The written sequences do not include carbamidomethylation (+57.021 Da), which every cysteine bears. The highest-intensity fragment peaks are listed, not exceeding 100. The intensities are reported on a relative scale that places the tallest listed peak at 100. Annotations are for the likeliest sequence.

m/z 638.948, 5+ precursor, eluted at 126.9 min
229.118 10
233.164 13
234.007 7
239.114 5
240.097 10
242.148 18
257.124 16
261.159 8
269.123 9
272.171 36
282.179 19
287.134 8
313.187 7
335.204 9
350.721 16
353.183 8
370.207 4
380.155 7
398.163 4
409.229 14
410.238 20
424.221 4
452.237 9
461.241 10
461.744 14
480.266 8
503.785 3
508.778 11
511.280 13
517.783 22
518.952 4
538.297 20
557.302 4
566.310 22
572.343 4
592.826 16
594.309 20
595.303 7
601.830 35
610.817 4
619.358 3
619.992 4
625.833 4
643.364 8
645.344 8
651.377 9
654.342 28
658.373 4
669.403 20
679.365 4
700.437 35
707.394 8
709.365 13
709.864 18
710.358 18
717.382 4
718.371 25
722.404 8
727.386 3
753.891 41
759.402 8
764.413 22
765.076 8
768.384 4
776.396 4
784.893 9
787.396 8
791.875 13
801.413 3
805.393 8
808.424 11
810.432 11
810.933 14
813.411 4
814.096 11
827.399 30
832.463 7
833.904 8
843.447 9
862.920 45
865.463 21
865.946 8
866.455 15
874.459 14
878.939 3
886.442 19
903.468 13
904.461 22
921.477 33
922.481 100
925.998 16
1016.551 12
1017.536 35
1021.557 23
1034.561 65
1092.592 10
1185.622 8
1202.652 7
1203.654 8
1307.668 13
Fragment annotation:
mz,ion
922.481,y9
1034.561,b10
753.891,y16++
272.171,y2
601.830,b12++
1017.536,b10-NH3
921.477,b9
654.342,y14++
718.371,y15++
1021.557,y10
764.413,y7
566.310,b11++
517.783,b10++
865.463,y8
538.297,internal-PALQQ
410.238,internal-PALQ
594.309,y5
282.179,internal-LPA
242.148,internal-LQ
709.864,y15-NH3++
257.124,b3
592.826,b12-H2O++
866.455,y18-NH3++ isotope
810.933,y17++ isotope
874.459,y18++
409.229,y3
461.744,y9++
1307.668,y14
709.365,y15-H2O++
903.468,b9-H2O
511.280,y10++
1016.551,b10-H2O
508.778,b10-H2O++
810.432,y17++
1092.592,y11
240.097,b3-NH3
461.241,b9++
452.237,b9-H2O++
651.377,internal-PALQQL
1203.654,b12 isotope
865.946,y18-NH3++
707.394,y6
480.266,y4
1185.622,b12-NH3
287.134,internal-GGTA
722.404,b14++
645.344,y14-H2O++
1202.652,b12
313.187,internal-ALQ
239.114,b3-H2O
557.302,b11-H2O++
625.833,y13++
370.207,internal-LQQ
658.373,b13++
Proposed sequence: QAGVHIESVLPALQQLAQGGTAVGTGINAHPR
Certainty: 99%
PTMs: none; Monoisotopic mass: 3189.7007 Da; Explained intensity: 67%; Protein: Fumarate hydratase class II 2 (fumC2, Q51404); Organism: Pseudomonas aeruginosa; Observed mass: 3189.704 Da; Order not fixed by the main ion series: Q1-G3, V4-V9, G20-T21, P31-R32

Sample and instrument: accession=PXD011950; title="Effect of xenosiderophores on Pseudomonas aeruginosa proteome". Origin (species): Pseudomonas aeruginosa PAO1. Conditions of this sample: strain: PAO1; material: cell lysate; medium: iron-starvation medium. Digestion protease: trypsin. The measurements were made on Q Exactive.